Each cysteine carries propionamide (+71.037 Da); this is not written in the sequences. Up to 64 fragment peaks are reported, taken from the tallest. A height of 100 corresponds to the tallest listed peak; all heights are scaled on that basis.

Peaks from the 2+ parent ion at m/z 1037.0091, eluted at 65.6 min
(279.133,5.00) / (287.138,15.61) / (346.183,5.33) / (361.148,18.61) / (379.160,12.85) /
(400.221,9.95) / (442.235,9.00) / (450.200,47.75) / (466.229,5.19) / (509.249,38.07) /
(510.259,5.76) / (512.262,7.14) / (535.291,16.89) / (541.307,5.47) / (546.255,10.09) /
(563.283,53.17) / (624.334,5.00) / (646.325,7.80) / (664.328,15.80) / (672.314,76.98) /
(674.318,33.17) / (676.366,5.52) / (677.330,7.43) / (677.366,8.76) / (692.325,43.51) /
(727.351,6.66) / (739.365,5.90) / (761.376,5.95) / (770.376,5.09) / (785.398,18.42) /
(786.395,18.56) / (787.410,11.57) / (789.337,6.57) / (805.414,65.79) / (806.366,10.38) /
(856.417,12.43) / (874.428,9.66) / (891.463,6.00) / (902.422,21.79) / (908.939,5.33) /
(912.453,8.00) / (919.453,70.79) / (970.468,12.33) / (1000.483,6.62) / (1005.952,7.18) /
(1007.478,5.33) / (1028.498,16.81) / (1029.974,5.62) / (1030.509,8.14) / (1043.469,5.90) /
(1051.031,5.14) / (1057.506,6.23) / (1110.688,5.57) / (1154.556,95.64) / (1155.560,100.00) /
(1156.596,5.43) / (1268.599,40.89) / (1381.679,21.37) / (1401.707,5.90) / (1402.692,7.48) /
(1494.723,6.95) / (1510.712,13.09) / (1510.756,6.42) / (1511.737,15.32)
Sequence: YSQAIELNPSNAIYYGNR (99%)
PTMs: none; Elemental formula: C92H137N25O30; Theoretical neutral mass: 2071.9963 Da; Mass error: +3.5 ppm; Bonds covered: 13 of 17; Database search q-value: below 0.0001; Protein: Serine/threonine-protein phosphatase 5 (PPP5C, P53041); Position in protein: 51-68; Neutral mass: 2072.004 Da; Specificity: one end was not made by the enzyme; Stretches of unproven order: Y1-Q3, G16-R18
Matched peaks:
- y3, 346.183
- y4, 509.249
- y5, 672.314
- y6, 785.398
- y7, 856.417
- y8, 970.468
- y9, 1057.506
- y10, 1154.556
- y11, 1268.599
- y12, 1381.679
- y13, 1510.712
- b3, 379.160
- b4, 450.200
- b5, 563.283
- b6, 692.325
- b7, 805.414
- b8, 919.453
- b13, 1401.707
- b3-H2O, 361.148
- b5-NH3, 546.255
- b6-H2O, 674.318
- b7-H2O, 787.410
- b8-NH3, 902.422
- a5, 535.291
- a6, 664.328
- a8, 891.463
- prec-NH3(2+), 1028.498
- int SQAI, 400.221
- y6+i, 786.395
- y10+i, 1155.560

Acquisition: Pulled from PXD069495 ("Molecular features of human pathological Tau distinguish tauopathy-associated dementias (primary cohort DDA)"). organism=Homo sapiens. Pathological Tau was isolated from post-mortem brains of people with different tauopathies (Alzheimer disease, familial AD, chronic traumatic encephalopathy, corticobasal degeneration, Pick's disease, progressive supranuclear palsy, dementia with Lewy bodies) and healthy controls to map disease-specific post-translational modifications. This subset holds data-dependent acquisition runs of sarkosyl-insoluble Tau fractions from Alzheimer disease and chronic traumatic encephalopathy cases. Sample details: material: cerebral cortex; clinical group: chronic traumatic encephalopathy; extract: sarkosyl-insoluble fraction. Digestion was done with trypsin. Recorded on timsTOF Pro.